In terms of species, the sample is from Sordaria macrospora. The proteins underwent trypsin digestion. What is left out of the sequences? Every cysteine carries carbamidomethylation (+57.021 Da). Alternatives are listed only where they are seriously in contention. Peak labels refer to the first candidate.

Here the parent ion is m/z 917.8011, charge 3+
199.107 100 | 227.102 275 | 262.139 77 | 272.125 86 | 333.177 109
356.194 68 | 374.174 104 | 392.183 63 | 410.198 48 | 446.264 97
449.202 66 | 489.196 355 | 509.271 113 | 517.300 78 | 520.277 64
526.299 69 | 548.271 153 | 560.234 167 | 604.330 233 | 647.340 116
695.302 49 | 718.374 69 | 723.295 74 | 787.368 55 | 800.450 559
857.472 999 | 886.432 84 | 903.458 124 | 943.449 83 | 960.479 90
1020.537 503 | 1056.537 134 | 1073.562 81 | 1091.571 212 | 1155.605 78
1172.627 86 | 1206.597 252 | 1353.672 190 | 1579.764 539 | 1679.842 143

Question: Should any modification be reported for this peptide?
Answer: None to report.

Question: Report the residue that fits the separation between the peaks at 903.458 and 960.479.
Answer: The residue mass of glycine (G) is 57.021, which matches the gap of 57.021.

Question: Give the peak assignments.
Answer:
262.139,y(2) +DK
333.177,y(3) +A
446.264,y(4) +L
517.300,y(5) +A
604.330,y(6) +S
800.450,y(8) +PV
857.472,y(9) +G
1020.537,y(10) +Y
1091.571,y(11) +A
1206.597,y(12) +D
1353.672,y(13) +F
1579.764,y(15) +PE
272.125,b(3) +GVD
548.271,b(5) +YL
647.340,b(6) +V
718.374,b(7) +A
903.458,b(9) +NA
960.479,b(10) +G
1073.562,b(11) +I
1172.627,b(12) +V
886.432,b(9)-NH3
943.449,b(10)-NH3
1056.537,b(11)-NH3
1155.605,b(12)-NH3
520.277,a(5)
199.107,int. PE-CO
227.102,int. PE
356.194,int. VANA
374.174,int. PEF
392.183,int. DYL
489.196,int. PEFD
560.234,int. PEFDA
723.295,int. PEFDAY

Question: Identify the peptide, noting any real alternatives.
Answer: GVDYLVANAGIVPEFDAYGPVSALADK
Certainty: 99%
Next best: -

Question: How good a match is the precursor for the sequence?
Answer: We calculate m/z 917.8007, so the error is +0.4 ppm.

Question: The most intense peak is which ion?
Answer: Identity of m/z 857.472: y(9) - the last 9 residues (GPVSALADK), charge 1+.

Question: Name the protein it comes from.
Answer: Short chain dehydrogenase (SMACR_01191, A0A8S8ZXZ9), residues 81 to 107.